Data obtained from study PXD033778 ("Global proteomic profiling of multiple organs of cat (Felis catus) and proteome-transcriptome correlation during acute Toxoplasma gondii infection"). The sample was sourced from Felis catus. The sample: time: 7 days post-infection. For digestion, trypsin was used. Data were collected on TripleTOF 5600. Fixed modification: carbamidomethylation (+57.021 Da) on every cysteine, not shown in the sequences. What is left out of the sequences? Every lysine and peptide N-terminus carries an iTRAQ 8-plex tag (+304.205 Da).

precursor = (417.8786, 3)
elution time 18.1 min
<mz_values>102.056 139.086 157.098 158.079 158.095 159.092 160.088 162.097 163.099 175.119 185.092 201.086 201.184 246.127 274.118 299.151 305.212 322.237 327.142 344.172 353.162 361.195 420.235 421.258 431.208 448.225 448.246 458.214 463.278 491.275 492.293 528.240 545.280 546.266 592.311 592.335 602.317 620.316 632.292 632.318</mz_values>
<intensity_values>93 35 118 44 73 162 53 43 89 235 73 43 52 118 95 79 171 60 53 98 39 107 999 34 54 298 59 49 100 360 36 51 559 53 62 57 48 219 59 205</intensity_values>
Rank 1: DAESPSWR (99%)
Formula: C47[13C]7H82N15[15N]O18 | Calculated monoisotopic mass: 1250.6198 Da | Precursor mass error: -4.7 ppm | Intensity explained: 80% | Backbone bonds with an ion: 7 of 7 | Protein: Myosin IC (MYO1C, A0ABI8ALD7) | Residues: 413-420 | Observed mass: 1250.614 Da
Assigned peaks: {"immonium E": 102.056, "int SP-CO": 157.098, "y1-NH3": 158.095, "immonium W": 159.092, "y1": 175.119, "int SP": 185.092, "int AE": 201.086, "int SW": 274.118, "whole tag": 305.212, "y2-NH3": 344.172, "y2": 361.195, "b1": 420.235, "y3-NH3": 431.208, "y3": 448.225, "a2": 463.278, "b2": 491.275, "y4": 545.280, "a3": 592.335, "b3-H2O": 602.317, "b3": 620.316, "y5": 632.318}